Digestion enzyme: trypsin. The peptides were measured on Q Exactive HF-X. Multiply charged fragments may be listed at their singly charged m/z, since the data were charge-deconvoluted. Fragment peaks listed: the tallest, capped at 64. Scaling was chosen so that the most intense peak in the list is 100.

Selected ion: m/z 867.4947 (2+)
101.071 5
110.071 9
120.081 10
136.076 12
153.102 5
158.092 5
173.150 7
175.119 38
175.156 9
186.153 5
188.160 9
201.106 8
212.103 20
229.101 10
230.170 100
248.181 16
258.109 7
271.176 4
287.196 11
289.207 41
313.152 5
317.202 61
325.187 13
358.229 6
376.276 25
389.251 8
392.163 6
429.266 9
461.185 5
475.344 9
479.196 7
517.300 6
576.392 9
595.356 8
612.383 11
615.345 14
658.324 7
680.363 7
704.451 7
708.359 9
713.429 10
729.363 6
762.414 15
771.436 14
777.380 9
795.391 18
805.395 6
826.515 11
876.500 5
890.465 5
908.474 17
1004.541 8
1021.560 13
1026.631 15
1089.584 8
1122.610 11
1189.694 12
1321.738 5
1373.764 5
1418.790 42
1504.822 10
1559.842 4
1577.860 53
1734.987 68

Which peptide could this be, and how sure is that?
(tmt)-SPMYSIITPNILR
Est. probability: 0.99
Also possible: none found

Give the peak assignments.
imm(Y) 136.076 | y1-NH3 158.092 | y1 175.119 | whole tag 230.170 | y2-NH3 271.176 | a1 289.207 | TPN internal 313.152 | b1 317.202 | PNI internal 325.187 | PMY internal 392.163 | PMYS internal 479.196 | a3 517.300 | y10^2 595.356 | y5 612.383 | a4 680.363 | b4 708.359 | y6 713.429 | b5-H2O 777.380 | b5 795.391 | y7 826.515 | b6-H2O 890.465 | b6 908.474 | b7 1021.560 | y9 1026.631 | b8 1122.610 | y10 1189.694

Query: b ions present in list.
b1, b4, b5, b6, b7 and b8.

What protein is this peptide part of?
Complement C3 (C3, P01024), residues 23 to 35.

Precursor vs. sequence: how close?
Calculation gives m/z 867.4947, hence an error of 0.0 ppm.